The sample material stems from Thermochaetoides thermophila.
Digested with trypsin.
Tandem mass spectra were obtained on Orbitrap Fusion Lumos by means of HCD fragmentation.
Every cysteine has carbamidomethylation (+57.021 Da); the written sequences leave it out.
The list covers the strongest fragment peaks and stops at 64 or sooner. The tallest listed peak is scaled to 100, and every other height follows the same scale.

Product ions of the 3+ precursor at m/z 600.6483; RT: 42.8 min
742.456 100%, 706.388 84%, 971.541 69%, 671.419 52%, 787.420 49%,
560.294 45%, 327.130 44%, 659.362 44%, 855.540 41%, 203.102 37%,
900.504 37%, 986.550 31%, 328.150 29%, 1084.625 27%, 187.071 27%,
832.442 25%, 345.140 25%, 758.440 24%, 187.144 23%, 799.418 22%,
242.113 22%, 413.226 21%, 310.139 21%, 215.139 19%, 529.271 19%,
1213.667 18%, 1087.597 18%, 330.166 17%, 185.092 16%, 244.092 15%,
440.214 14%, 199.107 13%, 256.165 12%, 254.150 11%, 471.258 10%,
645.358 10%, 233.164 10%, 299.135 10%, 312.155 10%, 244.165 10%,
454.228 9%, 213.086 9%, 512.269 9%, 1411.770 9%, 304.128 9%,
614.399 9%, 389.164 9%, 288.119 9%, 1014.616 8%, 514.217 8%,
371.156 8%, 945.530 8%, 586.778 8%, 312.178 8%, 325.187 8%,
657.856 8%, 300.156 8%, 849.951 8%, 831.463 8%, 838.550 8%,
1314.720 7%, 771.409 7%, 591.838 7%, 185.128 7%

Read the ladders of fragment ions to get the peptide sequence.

In neutral form, the 3+ precursor at m/z 600.6483 has a mass of 1798.923 Da.

In the y series, reading runs from the C-terminus and begins at water plus a proton (19.018):
y2 312.178: +293.160 = a gap, perhaps H + R
y3 413.226: +101.048 = T
y4 560.294: +147.068 = F
y5 659.362: +99.068 = V
y6 787.420: +128.058 = Q
y7 900.504: +113.084 = L/I
y8 971.541: +71.037 = A
y9 1084.625: +113.084 = L/I
y10 1213.667: +129.042 = E
y11 1314.720: +101.053 = T
y12 1411.770: +97.050 = P
From the last y ion to the intact peptide (MH+): 388.16 = residues left unassigned

b ladder (N-terminus first), start = proton (1.007):
b2 203.102: +202.095 = a gap, perhaps A + M, or T + T
b? 389.164: +186.062 = a gap, perhaps W, or A + D, or E + G

What the steps support is <gap 202.095><gap 186.062>PTELALQVFT<gap 293.160>; they leave the rest open. Leu and Ile weigh the same, so both are written L.

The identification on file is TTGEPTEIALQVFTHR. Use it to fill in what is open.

TT weighs 202.095, for the gap of 202.095.
GE weighs 186.064, for the gap of 186.062.
HR weighs 293.160, for the gap of 293.160.
The whole peptide comes to 1798.921 Da, against 1798.923 measured.

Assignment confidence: confident
Fragment annotation:
ion	m/z
y2	312.178
y3	413.226
y4	560.294
y5	659.362
y6	787.420
y7	900.504
y8	971.541
y9	1084.625
y10	1213.667
y11	1314.720
y11++	657.856
y12	1411.770
y12++	706.388
y14++	799.418
y15++	849.951
b2	203.102
b4	389.164
b2-H2O	185.092
b3-H2O	242.113
b4-H2O	371.156
int IA	185.128
int GE	187.071
int PT	199.107
int TGE	288.119
int EPT-H2O	310.139
int EPT	328.150
int PTEIA	512.269